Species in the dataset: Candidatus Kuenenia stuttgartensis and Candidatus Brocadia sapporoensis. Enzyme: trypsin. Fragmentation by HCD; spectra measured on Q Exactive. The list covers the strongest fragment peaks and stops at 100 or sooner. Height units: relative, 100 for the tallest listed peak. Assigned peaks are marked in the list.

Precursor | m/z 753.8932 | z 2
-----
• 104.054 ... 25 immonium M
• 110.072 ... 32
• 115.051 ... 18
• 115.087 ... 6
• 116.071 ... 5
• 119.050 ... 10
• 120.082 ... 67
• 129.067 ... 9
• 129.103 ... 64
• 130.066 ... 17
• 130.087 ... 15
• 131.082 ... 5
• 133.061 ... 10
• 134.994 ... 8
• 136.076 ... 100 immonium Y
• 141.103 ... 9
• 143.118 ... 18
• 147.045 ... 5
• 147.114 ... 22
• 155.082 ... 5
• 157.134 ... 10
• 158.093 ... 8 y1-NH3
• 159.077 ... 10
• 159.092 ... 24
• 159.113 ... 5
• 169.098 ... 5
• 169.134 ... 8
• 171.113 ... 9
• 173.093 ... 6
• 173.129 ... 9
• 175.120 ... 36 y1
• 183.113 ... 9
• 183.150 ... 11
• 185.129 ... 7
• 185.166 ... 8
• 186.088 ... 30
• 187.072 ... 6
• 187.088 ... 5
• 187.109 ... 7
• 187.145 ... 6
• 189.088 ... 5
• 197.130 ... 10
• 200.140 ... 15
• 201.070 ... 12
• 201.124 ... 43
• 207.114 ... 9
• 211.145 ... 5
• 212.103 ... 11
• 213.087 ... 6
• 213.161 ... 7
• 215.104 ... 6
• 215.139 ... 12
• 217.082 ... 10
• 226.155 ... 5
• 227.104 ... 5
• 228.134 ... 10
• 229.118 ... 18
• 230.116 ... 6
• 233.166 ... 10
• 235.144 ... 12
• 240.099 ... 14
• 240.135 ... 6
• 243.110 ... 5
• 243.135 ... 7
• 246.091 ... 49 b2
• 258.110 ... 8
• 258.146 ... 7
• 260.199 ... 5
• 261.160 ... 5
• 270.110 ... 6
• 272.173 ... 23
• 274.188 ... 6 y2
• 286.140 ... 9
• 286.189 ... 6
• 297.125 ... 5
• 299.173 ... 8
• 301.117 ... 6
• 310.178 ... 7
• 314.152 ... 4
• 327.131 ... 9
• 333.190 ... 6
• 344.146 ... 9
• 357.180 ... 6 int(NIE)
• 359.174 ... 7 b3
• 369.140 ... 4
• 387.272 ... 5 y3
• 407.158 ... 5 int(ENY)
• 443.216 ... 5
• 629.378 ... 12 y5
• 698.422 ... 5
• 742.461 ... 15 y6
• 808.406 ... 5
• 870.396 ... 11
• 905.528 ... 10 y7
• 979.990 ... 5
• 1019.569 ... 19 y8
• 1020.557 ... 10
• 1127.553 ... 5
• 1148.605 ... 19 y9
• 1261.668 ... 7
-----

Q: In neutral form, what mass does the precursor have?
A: With 1.00728 as the proton mass, (m/z − 1.00728) × 2 = 1505.772 Da.

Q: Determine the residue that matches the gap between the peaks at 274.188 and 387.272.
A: The gap comes to 113.084. The residue that fits is leucine or isoleucine (L/I), residue mass 113.084.

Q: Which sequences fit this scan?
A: MNIENYINQIVR [0.99]

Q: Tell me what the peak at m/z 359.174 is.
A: For m/z 359.174, the assignment is b3: the first 3 residues (MNI), charge 1+.

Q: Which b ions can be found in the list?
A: b2 and b3.

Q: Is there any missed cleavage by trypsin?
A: No site was missed.